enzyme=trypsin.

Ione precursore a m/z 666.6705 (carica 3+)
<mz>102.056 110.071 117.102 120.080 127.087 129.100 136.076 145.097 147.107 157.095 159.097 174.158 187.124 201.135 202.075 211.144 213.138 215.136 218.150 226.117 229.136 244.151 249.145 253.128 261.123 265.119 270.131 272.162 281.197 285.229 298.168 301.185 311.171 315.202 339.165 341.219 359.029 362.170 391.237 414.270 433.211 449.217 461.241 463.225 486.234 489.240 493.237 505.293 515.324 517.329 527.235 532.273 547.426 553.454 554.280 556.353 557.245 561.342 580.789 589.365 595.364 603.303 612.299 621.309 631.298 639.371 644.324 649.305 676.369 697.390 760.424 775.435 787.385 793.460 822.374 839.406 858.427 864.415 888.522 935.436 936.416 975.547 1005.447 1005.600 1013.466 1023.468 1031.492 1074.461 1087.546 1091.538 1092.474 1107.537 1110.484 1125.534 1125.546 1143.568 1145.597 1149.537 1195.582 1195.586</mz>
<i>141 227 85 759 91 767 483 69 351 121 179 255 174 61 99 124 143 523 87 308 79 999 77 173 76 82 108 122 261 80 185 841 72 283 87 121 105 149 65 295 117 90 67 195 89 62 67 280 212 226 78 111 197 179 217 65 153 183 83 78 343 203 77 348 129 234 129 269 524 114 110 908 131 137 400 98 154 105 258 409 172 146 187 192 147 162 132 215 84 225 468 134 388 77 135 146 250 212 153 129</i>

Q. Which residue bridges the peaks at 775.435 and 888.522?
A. Delta = 113.087; match: leucine or isoleucine (L/I) (residue mass 113.084).

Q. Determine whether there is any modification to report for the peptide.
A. No reportable modification.

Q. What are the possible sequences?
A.
1. YERPEFNSSIVDFVAPK [0.98]

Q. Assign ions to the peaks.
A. immonium E (102.056) | immonium F (120.080) | immonium Y (136.076) | a2+ (265.119) | y3+ (315.202) | int. VDF (362.170) | y4+ (414.270) | int. DFVA (433.211) | b3+ (449.217) | int. VDFV (461.241) | y5+ (561.342) | b10++ (612.299) | y6+ (676.369) | y7+ (775.435) | b6+ (822.374) | y8+ (888.522) | b7+ (936.416) | y9+ (975.547) | b8-H2O+ (1005.447) | b8+ (1023.468) | b9-H2O+ (1092.474) | b9+ (1110.484)